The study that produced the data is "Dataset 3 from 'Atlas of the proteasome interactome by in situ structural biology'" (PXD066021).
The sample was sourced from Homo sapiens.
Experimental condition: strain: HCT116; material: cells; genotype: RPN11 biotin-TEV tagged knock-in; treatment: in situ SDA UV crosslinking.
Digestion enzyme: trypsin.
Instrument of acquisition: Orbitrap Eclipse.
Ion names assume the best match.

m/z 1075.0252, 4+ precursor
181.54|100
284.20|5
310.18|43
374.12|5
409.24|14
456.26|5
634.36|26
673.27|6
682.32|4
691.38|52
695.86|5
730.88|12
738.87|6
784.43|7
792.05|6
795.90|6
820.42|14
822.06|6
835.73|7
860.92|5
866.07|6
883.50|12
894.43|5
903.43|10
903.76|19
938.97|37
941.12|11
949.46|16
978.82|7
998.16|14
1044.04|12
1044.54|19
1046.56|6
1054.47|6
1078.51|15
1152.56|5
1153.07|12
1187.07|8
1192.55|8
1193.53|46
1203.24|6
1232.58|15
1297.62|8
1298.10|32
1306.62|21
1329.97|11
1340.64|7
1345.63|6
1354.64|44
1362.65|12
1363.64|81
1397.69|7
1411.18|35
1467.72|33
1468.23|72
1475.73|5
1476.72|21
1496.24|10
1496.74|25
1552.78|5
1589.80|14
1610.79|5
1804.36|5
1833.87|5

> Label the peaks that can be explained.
[(310.18, "y2 +YK"), (409.24, "y3 +V"), (634.36, "y5 +PQ"), (691.38, "y6 +G"), (820.42, "y7 +Q[+0.9840]"), (949.46, "y8 +E"), (1078.51, "y9 +E"), (1193.53, "y10 +D"), (1306.62, "y11 +I"), (1363.64, "y12 +G"), (682.32, "y12++"), (1476.72, "y13 +I"), (738.87, "y13++"), (456.26, "b4"), (784.43, "b7 +ISQ"), (883.50, "b8 +V"), (1046.56, "b9 +Y"), (730.88, "b13++"), (1589.80, "b14 +E"), (860.92, "b15++ +M"), (938.97, "b16++ +R"), (1044.04, "b18++ +PL"), (1152.56, "b20++ +GC[+57.0215]"), (1232.58, "b21++ +C[+57.0215]"), (822.06, "b21+++"), (1298.10, "b22++ +M"), (1354.64, "b23++ +I"), (903.43, "b23+++"), (1411.18, "b24++ +L"), (941.12, "b24+++"), (1467.72, "b25++ +I"), (978.82, "b25+++"), (1496.24, "b26++ +G"), (1552.78, "b27++ +I"), (1329.97, "b35+++"), (1345.63, "y12-H2O"), (284.20, "internal-LIG"), (374.12, "internal-DEE"), (903.76, "b23+++ isotope"), (1044.54, "b18++ isotope"), (1153.07, "b20++ isotope"), (1468.23, "b25++ isotope"), (1496.74, "b26++ isotope")]

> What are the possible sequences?
RIADISQVYTQNAEMRPLGC[+57.0215]C[+57.0215]MILIGIDEEQ[+0.9840]GPQVYK
Confidence: 0.98
Close rivals: none